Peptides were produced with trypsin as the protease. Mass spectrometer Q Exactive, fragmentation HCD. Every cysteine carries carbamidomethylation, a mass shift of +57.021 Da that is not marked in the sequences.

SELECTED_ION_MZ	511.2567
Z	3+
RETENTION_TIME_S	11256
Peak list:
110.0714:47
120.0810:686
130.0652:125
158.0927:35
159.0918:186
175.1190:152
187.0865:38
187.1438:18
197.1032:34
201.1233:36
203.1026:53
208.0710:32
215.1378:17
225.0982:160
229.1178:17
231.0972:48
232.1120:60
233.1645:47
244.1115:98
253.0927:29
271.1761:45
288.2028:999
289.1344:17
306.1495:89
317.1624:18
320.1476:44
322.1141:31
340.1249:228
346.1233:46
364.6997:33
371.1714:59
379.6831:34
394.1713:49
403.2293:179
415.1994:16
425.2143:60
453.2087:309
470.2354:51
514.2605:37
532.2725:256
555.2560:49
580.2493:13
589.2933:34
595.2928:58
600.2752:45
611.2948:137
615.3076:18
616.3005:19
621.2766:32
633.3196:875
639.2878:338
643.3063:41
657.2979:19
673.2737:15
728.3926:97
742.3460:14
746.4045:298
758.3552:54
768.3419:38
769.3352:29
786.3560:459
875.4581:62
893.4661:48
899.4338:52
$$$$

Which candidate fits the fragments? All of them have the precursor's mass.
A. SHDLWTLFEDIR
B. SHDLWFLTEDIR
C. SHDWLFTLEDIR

Choice B, SHDLWFLTEDIR. b and y ions with a match: 10 for A, 15 for B and 11 for C.

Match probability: 0.99
Fragment assignments: 110.0714 (immonium H) | 120.0810 (immonium F) | 158.0927 (y(1)-NH3+) | 159.0918 (immonium W) | 175.1190 (y(1)+) | 187.1438 (internal-LT-CO) | 197.1032 (a(2)+) | 201.1233 (internal-DL-CO) | 203.1026 (internal-TE-CO) | 215.1378 (internal-LT) | 225.0982 (b(2)+) | 229.1178 (internal-DL) | 231.0972 (internal-TE) | 253.0927 (internal-HD) | 271.1761 (y(2)-NH3+) | 288.2028 (y(2)+) | 317.1624 (y(5)++) | 320.1476 (b(5)++) | 322.1141 (b(3)-H2O+) | 340.1249 (b(3)+) | 346.1233 (internal-TED) | 364.6997 (y(6)-H2O++) | 403.2293 (y(3)+) | 415.1994 (internal-DLW) | 425.2143 (a(4)+) | 453.2087 (b(4)+) | 514.2605 (y(4)-H2O+) | 532.2725 (y(4)+) | 611.2948 (a(5)+) | 615.3076 (y(5)-H2O+) | 621.2766 (b(5)-H2O+) | 633.3196 (y(5)+) | 639.2878 (b(5)+) | 728.3926 (y(6)-H2O+) | 746.4045 (y(6)+) | 768.3419 (b(6)-H2O+) | 786.3560 (b(6)+) | 875.4581 (y(7)-H2O+) | 893.4661 (y(7)+) | 899.4338 (b(7)+)